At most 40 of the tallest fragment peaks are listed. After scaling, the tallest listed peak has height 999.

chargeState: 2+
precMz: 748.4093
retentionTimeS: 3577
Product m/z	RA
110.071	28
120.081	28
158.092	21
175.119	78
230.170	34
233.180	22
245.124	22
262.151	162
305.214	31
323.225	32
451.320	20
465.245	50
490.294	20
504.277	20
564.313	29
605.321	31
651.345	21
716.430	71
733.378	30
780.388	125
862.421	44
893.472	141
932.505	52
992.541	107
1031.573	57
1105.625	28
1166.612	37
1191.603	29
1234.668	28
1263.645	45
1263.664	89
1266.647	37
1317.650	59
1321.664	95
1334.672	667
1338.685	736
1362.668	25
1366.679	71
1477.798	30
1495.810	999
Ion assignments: y1 +R = 175.12; y2 +S = 262.15; y4 +IE = 504.28; y6 +LV = 716.43; y8 +SE = 932.51; y9 +V = 1031.57; b1 +[+304.2071]-C[+57.0215] = 465.25; b2 +V = 564.31; b3 +S = 651.35; b4 +E = 780.39; b5 +L = 893.47; b6 +V = 992.54; b7 +I = 1105.63; b8 +E = 1234.67; y1-NH3 = 158.09; y2-NH3 = 245.12; parent = 1495.81; cleaved tag = 305.21
Candidates, best first:
* [+304.2071]-C[+57.0215]VSELVIESR | 99%
PTMs: a TMTpro tag on the N-terminus and carbamidomethylation on C1; Calculated mass: 1494.8037 Da; Precursor error: +0.3 ppm; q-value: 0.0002; Source protein: Nuclear pore complex protein Nup93 (Nup93, Q66HC5); Location: 569-578; Protein's organism: Rattus norvegicus; Neutral mass: 1494.804 Da; Order not fixed by the main ion series: none

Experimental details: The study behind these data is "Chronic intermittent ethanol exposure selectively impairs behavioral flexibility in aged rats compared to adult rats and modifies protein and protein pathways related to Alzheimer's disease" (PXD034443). Organism: Rattus norvegicus. The digestion used trypsin. The mass spectrometer used for acquisition was Q Exactive HF.